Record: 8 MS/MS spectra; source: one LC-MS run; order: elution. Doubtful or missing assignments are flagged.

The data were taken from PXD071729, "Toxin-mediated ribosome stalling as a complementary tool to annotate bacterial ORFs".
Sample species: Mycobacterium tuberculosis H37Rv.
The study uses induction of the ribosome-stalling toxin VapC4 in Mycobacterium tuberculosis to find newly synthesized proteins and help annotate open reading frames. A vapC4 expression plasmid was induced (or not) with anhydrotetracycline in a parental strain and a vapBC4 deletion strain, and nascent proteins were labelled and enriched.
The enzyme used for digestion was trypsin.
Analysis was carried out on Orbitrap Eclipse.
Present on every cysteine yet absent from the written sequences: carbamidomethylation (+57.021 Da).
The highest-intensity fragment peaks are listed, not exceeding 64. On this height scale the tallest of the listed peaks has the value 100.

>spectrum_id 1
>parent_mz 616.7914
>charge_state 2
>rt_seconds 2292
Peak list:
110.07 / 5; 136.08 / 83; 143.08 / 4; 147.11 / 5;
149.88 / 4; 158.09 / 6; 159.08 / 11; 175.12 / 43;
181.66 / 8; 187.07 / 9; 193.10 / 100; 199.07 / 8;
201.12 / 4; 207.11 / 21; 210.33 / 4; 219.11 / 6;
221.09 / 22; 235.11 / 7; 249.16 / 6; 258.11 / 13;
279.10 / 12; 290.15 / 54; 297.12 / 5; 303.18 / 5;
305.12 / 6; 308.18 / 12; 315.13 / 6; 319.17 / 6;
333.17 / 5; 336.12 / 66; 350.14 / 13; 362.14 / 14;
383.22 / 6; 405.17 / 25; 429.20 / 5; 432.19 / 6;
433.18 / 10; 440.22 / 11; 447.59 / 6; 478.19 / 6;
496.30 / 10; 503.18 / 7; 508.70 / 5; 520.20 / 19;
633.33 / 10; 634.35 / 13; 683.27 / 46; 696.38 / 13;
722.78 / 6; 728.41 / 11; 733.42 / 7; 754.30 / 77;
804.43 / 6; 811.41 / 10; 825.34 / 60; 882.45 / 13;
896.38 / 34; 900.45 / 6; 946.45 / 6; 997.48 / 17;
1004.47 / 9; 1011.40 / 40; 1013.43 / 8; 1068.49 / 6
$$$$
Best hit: YADADAELAHR isolated at M+1
Estimated confidence: 99%
Mods: none; Cleavages seen: 7 of 10; Taxon: Mycobacterium tuberculosis; Observed mass: 1231.568 Da (M+1 peak)
Matched peaks:
136.08 immonium Y
175.12 y1
207.11 a2
997.48 y9
696.38 y6
258.11 internal-ADA
350.14 b3
882.45 y8
496.30 y4
811.41 y7
235.11 b2
383.22 y3
158.09 y1-NH3
429.20 internal-DAEL
110.07 immonium H

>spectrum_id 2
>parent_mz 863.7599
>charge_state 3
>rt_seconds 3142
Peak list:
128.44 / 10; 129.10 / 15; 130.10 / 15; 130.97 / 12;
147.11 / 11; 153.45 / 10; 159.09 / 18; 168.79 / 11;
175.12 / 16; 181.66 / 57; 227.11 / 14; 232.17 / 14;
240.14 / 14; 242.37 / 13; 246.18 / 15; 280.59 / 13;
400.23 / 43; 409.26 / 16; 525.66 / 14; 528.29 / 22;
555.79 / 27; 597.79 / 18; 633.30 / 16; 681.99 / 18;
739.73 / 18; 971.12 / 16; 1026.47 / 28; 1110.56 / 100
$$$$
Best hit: KTPEPDSAEAPAAAAAPEEQVQPQR isolated at M+1
Estimated confidence: 90%
Mods: none; Cleavages seen: 7 of 24; Taxon: Mycobacterium tuberculosis; Observed mass: 2588.258 Da (M+1 peak)
Matched peaks:
1110.56 y9
400.23 y3
1026.47 b10
555.79 y9++
528.29 y4
597.79 b12++
175.12 y1
633.30 b13++
227.11 internal-PE
240.14 internal-APA

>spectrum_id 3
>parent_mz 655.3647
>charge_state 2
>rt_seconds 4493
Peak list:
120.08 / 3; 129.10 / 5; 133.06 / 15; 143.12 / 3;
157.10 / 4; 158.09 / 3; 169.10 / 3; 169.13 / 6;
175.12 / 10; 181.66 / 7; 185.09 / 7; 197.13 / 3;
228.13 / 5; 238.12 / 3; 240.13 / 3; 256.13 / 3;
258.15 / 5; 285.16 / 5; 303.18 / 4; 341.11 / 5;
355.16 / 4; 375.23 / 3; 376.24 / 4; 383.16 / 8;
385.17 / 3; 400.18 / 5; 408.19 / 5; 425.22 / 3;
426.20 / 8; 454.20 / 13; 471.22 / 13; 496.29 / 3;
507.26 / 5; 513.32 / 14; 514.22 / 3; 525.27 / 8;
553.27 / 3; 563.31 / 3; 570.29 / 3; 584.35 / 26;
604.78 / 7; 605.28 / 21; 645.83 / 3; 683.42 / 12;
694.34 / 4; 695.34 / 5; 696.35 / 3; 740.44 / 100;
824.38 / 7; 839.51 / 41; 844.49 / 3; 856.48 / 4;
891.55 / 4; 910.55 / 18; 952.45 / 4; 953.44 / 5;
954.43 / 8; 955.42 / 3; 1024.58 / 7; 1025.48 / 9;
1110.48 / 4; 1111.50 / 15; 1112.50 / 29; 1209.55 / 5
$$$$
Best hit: N[+0.9840]GLNAVGVAPIAGR
Estimated confidence: 75%
Could also be: NGLN[+0.9840]AVGVAPIAGR (15%)
Taxon: Mycobacterium tuberculosis; Observed mass: 1308.715 Da
Matched peaks, assuming the first:
740.44 y8
839.51 y9
584.35 y6
910.55 y10
513.32 y5
454.20 b5-NH3
471.22 b5
683.42 y7
175.12 y1
383.16 b4-NH3
1024.58 y11
258.15 a3
129.10 internal-VG-CO
400.18 b4
228.13 internal-LN
285.16 internal-GLN
303.18 y3
157.10 internal-VG
570.29 b6
158.09 y1-NH3
496.29 y5-NH3
169.10 internal-AP
553.27 b6-NH3

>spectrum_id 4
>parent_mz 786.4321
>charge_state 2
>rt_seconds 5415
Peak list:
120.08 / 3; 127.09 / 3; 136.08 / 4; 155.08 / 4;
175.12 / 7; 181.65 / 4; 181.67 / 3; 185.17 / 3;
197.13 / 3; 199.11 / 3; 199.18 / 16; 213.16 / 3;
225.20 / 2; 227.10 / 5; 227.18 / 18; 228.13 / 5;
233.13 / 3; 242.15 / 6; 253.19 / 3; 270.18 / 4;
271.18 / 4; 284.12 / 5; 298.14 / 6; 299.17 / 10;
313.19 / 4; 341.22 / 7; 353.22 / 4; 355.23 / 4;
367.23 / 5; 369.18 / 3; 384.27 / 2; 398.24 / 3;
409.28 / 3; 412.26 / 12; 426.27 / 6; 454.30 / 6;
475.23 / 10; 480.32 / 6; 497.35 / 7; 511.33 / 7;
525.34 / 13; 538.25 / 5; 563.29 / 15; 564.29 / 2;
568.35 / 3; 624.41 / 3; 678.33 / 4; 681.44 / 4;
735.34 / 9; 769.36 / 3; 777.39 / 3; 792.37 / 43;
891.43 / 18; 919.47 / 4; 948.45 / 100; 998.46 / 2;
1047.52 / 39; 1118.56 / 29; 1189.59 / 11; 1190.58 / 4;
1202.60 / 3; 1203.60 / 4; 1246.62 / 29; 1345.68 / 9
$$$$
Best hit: LLVGAAVGVGGDAW[+31.9898]VR
Estimated confidence: 85%
Mods: dioxidation on W14; Cleavages seen: 12 of 15; Taxon: Mycobacterium tuberculosis; Observed mass: 1570.850 Da
Matched peaks:
948.45 y9
792.37 y7
1047.52 y10
1246.62 y13
1118.56 y11
891.43 y8
227.18 b2
199.18 a2
563.29 y4
525.34 b6
1189.59 y12
475.23 y3-NH3
299.17 internal-VGAA
1345.68 y14
735.34 y6
497.35 a6
341.22 internal-LVGA
175.12 y1
454.30 b5
242.15 internal-AAV
228.13 internal-VGA
313.19 internal-VGVG
678.33 y5
270.18 internal-LVG
185.17 internal-LV-CO
624.41 b7
213.16 internal-LV

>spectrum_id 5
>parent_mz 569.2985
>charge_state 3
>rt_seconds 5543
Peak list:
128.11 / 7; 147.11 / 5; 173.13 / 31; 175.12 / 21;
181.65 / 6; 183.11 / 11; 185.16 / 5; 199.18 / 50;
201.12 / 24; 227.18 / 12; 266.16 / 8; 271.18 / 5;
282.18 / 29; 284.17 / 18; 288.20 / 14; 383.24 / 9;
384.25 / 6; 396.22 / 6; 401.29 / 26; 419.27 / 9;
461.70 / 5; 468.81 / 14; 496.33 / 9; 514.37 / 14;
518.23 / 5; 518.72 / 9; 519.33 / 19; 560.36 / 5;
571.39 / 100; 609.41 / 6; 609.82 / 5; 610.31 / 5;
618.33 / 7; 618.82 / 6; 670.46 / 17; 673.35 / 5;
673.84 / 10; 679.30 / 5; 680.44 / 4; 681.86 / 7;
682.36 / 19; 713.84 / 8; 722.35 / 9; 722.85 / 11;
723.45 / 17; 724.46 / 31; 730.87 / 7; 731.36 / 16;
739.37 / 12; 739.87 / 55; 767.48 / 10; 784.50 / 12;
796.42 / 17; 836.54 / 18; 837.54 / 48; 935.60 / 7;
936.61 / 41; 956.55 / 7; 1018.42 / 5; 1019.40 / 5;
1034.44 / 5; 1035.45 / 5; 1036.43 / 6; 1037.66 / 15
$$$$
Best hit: LLDQGQAGDNVGLLLR, carrying an aluminium ion in place of three protons (+23.958 Da) at an undetermined site
Estimated confidence: 90%
Taxon: Mycobacterium tuberculosis; Observed mass: 1704.874 Da
Matched peaks:
571.39 y5
199.18 a2
401.29 y3
175.12 y1
670.46 y6
731.36 y14-H2O++
288.20 y2
514.37 y4
227.18 b2
784.50 y7
767.48 y7-NH3
956.55 y9
1036.43 b10
1019.40 b10-NH3
271.18 y2-NH3
1018.42 b10-H2O
679.30 b6

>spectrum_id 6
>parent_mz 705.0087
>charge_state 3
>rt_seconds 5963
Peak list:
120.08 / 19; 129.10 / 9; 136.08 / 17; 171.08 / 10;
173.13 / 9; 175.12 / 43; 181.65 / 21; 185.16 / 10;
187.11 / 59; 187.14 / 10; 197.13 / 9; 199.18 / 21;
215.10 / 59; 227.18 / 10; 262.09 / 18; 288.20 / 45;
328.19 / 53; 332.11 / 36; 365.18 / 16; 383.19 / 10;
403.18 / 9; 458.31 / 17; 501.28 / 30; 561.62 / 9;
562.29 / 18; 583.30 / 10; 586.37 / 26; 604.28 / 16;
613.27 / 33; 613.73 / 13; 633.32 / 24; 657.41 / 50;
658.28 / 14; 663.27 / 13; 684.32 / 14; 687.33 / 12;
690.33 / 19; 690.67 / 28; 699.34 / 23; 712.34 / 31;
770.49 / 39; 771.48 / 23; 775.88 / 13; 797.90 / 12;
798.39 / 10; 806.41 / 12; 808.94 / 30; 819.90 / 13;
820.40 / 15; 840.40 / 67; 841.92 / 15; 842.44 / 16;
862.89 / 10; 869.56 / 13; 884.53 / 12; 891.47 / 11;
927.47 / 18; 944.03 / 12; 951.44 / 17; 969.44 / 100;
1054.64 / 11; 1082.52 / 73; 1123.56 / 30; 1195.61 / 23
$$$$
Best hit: TDDVAGDGTTTATVLAQALVR with a calcium ion in place of two protons (+37.947 Da) (unlocalised)
Estimated confidence: 40%
Observed mass: 2112.004 Da
Matched peaks:
657.41 y6
175.12 y1
770.49 y7
332.11 b3
586.37 y5
699.34 precursor-NH3+++
458.31 y4
841.92 y17++
869.56 y8
806.41 y16++
797.90 y16-NH3++

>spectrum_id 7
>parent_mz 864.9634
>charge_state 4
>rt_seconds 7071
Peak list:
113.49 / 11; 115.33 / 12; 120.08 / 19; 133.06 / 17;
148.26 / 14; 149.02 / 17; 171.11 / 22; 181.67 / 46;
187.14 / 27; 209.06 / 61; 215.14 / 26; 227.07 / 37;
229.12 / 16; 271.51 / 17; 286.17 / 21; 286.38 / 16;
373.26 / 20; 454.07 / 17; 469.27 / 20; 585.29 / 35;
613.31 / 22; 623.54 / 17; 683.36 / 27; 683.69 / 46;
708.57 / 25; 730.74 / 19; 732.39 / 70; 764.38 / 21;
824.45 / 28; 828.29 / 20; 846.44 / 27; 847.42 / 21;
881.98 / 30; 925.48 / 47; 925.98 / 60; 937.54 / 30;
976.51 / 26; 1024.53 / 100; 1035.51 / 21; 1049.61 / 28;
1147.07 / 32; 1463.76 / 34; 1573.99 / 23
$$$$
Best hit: TLAVNPEVLLLDEPTSALDPTTTEKIEEFIR isolated at M+2
Estimated confidence: 90%
Mods: none; Cleavages seen: 9 of 30; Taxon: Mycobacterium tuberculosis; Observed mass: 3455.824 Da (M+2 peak)
Matched peaks:
1024.53 y18++
732.39 y12++
925.98 y16++ iso1
925.48 y16++
683.69 y18+++ iso1
585.29 internal-PTSALD
1463.76 y12
881.98 y15++
937.54 b9
824.45 b8
846.44 y14++
187.14 a2
683.36 y18+++
215.14 b2
286.17 b3
120.08 immonium F

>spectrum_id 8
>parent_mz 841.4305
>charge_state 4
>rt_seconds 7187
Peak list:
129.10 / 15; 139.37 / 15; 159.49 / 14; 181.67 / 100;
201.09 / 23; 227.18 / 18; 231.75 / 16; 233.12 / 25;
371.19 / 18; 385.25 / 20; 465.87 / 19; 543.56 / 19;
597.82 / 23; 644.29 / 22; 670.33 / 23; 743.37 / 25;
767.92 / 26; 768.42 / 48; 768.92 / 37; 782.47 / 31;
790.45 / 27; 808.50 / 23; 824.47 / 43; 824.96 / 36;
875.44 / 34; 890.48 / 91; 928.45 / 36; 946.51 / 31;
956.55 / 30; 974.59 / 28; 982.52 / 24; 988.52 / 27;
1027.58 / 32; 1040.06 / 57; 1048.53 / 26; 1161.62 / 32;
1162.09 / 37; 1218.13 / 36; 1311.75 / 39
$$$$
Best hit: AEASDVANAVLDGADALMLSGETSVGKYPLAAVR isolated at M+1
Estimated confidence: 60%
Observed mass: 3361.693 Da (M+1 peak)
Matched peaks:
768.42 y15++ iso1
824.47 y16++
928.45 b10
946.51 y18++
974.59 y9
767.92 y15++
201.09 b2
644.29 b7